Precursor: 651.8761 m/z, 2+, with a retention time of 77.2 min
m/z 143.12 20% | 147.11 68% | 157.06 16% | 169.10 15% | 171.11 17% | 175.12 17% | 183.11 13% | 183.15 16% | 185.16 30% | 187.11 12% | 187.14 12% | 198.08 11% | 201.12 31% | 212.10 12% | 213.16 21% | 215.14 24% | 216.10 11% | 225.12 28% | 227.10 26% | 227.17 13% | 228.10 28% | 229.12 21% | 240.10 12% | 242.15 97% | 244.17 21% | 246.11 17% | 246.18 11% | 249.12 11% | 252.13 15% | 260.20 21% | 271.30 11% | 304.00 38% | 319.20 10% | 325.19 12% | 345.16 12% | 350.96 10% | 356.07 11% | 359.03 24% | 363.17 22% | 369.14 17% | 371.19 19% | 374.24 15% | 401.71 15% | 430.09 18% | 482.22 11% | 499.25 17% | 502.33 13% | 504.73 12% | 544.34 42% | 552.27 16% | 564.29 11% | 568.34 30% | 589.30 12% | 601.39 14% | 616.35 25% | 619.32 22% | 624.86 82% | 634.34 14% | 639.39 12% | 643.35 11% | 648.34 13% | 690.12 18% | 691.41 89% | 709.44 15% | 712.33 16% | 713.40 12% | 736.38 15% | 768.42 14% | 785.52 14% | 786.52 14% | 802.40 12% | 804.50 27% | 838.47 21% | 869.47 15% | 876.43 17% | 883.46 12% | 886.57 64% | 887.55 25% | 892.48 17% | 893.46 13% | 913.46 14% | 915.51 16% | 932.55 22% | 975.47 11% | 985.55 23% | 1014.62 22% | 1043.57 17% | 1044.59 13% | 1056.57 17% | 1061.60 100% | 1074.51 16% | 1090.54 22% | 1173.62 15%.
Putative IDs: {"LQEQIFGLQVK": "confident"}
Explained intensity: 28%
Cleavages seen: 8 of 10
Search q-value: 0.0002
Protein match: Jade family PHD finger 3 (JADE3, G3X6H5)
Protein positions: 528-538
Measured neutral mass: 1301.738 Da
Order not fixed by the main ion series: L1-Q2, G7-L8
Assignments: 147.11 y1 | 246.18 y2 | 374.24 y3 | 544.34 y5 | 691.41 y6 | 804.50 y7 | 932.55 y8 | 1061.60 y9 | 242.15 b2 | 371.19 b3 | 499.25 b4 | 1044.59 y9-NH3 | 225.12 b2-NH3 | 482.22 b4-NH3

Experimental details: Sample from Bos taurus. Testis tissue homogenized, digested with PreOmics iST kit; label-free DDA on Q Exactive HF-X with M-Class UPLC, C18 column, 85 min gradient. Experimental condition: material: testes parenchyma. Digestion was done with trypsin. The peptide ions were fragmented by HCD.